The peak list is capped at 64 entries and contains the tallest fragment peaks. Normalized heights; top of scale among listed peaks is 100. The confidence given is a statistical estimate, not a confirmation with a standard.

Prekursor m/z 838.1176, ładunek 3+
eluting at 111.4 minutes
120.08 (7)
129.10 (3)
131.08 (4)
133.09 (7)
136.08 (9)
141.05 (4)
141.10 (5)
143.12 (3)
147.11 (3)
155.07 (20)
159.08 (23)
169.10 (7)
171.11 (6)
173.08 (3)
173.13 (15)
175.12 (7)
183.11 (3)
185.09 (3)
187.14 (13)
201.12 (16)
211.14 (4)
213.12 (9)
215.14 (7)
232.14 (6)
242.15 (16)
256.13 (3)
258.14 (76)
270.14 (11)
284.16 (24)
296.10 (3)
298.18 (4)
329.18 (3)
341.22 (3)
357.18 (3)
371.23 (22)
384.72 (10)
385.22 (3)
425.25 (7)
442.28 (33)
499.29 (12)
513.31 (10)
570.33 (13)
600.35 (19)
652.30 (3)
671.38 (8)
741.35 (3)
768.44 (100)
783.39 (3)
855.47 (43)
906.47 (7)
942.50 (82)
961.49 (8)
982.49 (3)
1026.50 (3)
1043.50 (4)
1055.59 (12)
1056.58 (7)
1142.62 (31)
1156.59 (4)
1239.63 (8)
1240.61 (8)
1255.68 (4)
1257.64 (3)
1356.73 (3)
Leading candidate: SAVLQASNGNTLTISISSPASAPIGR
Probability: 0.99
PTMs: none; Theoretical neutral mass: 2511.3293 Da; Precursor error: +0.7 ppm; Explained intensity: 82%; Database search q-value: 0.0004; Protein match: Protein-glutamine gamma-glutamyltransferase E (TGM3, Q08188); Organism: Homo sapiens; Observed mass: 2511.331 Da; Termini: one end was not made by the enzyme; Residues the ladder does not order: S1-A2, S7-T11, P23-I24
Fragment ions:
120.08 (7) "?"
129.10 (3) "?"
131.08 (4) "a2+"
133.09 (7) "?"
136.08 (9) "?"
141.05 (4) "?"
141.10 (5) "internal-PA-CO"
143.12 (3) "internal-AV-CO"
147.11 (3) "?"
155.07 (20) "?"
159.08 (23) "b2+"
169.10 (7) "internal-PA"
171.11 (6) "internal-AV"
173.08 (3) "?"
173.13 (15) "internal-IS-CO"
175.12 (7) "y1+"
183.11 (3) "internal-IS-H2O"
185.09 (3) "internal-SP"
187.14 (13) "internal-TL-CO"
201.12 (16) "internal-IS"
211.14 (4) "internal-PI"
213.12 (9) "?"
215.14 (7) "internal-TL"
232.14 (6) "y2+"
242.15 (16) "internal-LQ"
256.13 (3) "internal-SPA"
258.14 (76) "b3+"
270.14 (11) "?"
284.16 (24) "?"
296.10 (3) "?"
298.18 (4) "?"
329.18 (3) "internal-NTL"
341.22 (3) "internal-VLQ"
357.18 (3) "?"
371.23 (22) "b4+"
384.72 (10) "y8++"
385.22 (3) "?"
425.25 (7) "y4-NH3+"
442.28 (33) "y4+"
499.29 (12) "b5+"
513.31 (10) "y5+"
570.33 (13) "b6+"
600.35 (19) "y6+"
652.30 (3) "?"
671.38 (8) "y7+"
741.35 (3) "?"
768.44 (100) "y8+"
783.39 (3) "?"
855.47 (43) "y9+"
906.47 (7) "?"
942.50 (82) "y10+"
961.49 (8) "?"
982.49 (3) "?"
1026.50 (3) "b11-NH3+"
1043.50 (4) "b11+"
1055.59 (12) "y11+"
1056.58 (7) "?"
1142.62 (31) "y12+"
1156.59 (4) "b12+"
1239.63 (8) "b13-H2O+"
1240.61 (8) "b13-NH3+"
1255.68 (4) "y13+"
1257.64 (3) "b13+"
1356.73 (3) "y14+"

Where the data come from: The biological source of the sample is Homo sapiens. Sample conditions: material: skin stratum corneum (tape strip); clinical group: normal skin. Protease for the digest: trypsin. Peptides were fragmented with HCD and the spectra were recorded on Q Exactive.